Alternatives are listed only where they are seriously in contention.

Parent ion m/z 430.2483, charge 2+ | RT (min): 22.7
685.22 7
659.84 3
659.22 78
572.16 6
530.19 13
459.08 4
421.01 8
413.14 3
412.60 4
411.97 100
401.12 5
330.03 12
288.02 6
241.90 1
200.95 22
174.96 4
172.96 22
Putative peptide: SIELEIR (40%) / ISELIER (30%) / ISLEELR (25%)
The evidence is split between these peptides.
Fragment assignments (top candidate):
* 659.22 = y5
* 200.95 = b2
* 172.96 = a2
* 530.19 = y4
* 330.03 = b3
* 421.01 = precursor-H2O^2
* 685.22 = b6
* 288.02 = y2
* 572.16 = b5
* 174.96 = y1

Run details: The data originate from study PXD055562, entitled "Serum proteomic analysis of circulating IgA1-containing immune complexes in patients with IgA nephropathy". In terms of species, the sample is from Homo sapiens. Digestion enzyme: trypsin. These spectra were measured on LTQ Orbitrap Velos. Fragments were measured at unit resolution, so match them within 0.5 m/z.